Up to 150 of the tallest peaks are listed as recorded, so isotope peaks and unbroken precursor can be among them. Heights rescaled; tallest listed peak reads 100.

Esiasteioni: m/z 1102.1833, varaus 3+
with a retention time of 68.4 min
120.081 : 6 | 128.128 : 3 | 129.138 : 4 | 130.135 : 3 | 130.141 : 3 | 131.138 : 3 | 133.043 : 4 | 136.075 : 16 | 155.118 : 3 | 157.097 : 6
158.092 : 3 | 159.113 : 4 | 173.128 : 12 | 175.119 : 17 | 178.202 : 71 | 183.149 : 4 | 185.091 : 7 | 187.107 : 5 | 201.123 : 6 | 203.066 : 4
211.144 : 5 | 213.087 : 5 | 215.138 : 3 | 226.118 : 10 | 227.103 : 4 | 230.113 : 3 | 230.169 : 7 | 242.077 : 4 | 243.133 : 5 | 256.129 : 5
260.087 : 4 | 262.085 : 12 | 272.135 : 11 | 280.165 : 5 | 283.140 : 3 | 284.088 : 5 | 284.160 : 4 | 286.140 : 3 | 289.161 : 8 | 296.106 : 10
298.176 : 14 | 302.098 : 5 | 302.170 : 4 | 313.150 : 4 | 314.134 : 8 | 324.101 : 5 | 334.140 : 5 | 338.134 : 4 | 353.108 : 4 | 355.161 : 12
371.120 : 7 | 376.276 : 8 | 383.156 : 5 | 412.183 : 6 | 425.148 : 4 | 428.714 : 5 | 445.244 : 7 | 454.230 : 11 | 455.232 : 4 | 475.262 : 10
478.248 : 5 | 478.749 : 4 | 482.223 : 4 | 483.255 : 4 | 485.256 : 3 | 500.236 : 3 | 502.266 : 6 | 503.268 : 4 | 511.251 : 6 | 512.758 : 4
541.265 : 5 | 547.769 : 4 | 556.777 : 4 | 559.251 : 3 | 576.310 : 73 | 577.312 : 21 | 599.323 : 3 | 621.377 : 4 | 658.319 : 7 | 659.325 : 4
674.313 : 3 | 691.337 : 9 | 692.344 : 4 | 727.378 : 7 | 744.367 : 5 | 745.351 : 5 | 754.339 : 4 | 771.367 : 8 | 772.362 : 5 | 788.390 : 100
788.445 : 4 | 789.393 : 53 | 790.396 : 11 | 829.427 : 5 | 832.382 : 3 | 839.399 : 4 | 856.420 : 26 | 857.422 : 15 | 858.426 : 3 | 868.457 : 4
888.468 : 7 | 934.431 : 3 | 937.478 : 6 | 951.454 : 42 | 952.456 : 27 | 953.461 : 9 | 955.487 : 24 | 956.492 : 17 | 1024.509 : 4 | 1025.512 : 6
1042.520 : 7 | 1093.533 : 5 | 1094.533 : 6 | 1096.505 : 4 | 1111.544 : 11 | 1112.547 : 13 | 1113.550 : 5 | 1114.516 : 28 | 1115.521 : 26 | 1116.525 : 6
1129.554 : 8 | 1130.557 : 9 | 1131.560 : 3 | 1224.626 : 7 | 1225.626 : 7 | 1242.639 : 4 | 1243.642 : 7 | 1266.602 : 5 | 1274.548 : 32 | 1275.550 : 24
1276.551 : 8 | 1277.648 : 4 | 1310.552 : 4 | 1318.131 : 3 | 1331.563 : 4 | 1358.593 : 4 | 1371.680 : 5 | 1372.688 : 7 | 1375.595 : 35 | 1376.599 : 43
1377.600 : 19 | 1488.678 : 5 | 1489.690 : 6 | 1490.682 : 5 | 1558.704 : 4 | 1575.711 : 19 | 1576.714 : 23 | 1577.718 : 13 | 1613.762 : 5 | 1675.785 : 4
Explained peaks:
F immonium	120.081
reporter ion	128.128
reporter ion	129.138
reporter ion	130.135
reporter ion	130.141
reporter ion	131.138
C(cam) immonium	133.043
Y immonium	136.075
a2	157.097
y1-NH3	158.092
internal-VS-CO	159.113
internal-SI-CO	173.128
y1	175.119
internal-PI-CO	183.149
b2	185.091
internal-VS	187.107
internal-SI	201.123
internal-DS	203.066
internal-PI	211.144
internal-PD	213.087
internal-IT	215.138
internal-PQ	226.118
internal-GDS-H2O	242.077
internal-IE	243.133
internal-GDS	260.087
internal-TC[Carbamidomethyl]	262.085
y2-NH3	272.135
b3-H2O	280.165
internal-GPQ	283.140
internal-EGD-H2O	284.088
internal-SIT-H2O	284.160
y2	289.161
internal-C[Carbamidomethyl]Y-CO	296.106
b3	298.176
internal-EGD	302.098
internal-SIT	302.170
internal-PDT	314.134
internal-C[Carbamidomethyl]Y	324.101
internal-PQE	355.161
internal-GPQE	412.183
internal-TC[Carbamidomethyl]Y	425.148
b4	445.244
internal-PQEV	454.230
internal-PQEV iso1	455.232
y4	475.262
internal-PDTSV	500.236
b5	502.266
b5 iso1	503.268
internal-PQEVS	541.265
y5	576.310
y5 iso1	577.312
b6	599.323
y6-NH3	674.313
y6	691.337
y6 iso1	692.344
b7	727.378
y7-NH3	771.367
y7	788.390
y7 iso1	789.393
y7 iso2	790.396
b8-NH3	839.399
b8	856.420
b8 iso1	857.422
b8 iso2	858.426
y8-NH3	934.431
b9-H2O	937.478
y8	951.454
y8 iso1	952.456
y8 iso2	953.461
b9	955.487
b9 iso1	956.492
b10-H2O	1024.509
b10	1042.520
precursor-NH3+++	1096.505
b11-H2O	1111.544
b11-H2O iso1	1112.547
b11-H2O iso2	1113.550
y9	1114.516
y9 iso1	1115.521
y9 iso2	1116.525
b11	1129.554
b11 iso1	1130.557
b11 iso2	1131.560
b12-H2O	1224.626
b12-H2O iso1	1225.626
b12	1242.639
y10	1274.548
y10 iso1	1275.550
y10 iso2	1276.551
b13	1371.680
b13 iso1	1372.688
y11	1375.595
y11 iso1	1376.599
y11 iso2	1377.600
y12	1488.678
y12 iso1	1489.690
y12 iso2	1490.682
y13	1575.711
y13 iso1	1576.714
y13 iso2	1577.718
Possible sequences:
* SPIFGPQEVSSIEGDSVSITC[Carbamidomethyl]YYPDTSVNR, 0.99
Modifications: carbamidomethylation on C21
Elemental formula: C143H218N36O52S
Theoretical neutral mass: 3303.5242 Da
Cleavages seen: 24 of 29
Source protein: Polymeric immunoglobulin receptor (Pigr, O70570)
Protein positions: 20-49
Taxon: Mus musculus
Precursor neutral mass: 3303.528 Da
Order not fixed by the main ion series: S1-P2, G14-V17, S27-V28

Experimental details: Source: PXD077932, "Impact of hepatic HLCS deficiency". organism=Mus musculus. Sample details: run type: fraction series; material: liver; genotype: Hlcs floxed; time: 24 h fasted; tmt mix: eGFP-injected control and iCre-injected Hlcs liver knockout; fraction: 21. Proteolytic enzyme: trypsin. Data were collected with HCD fragmentation on Orbitrap Fusion Lumos.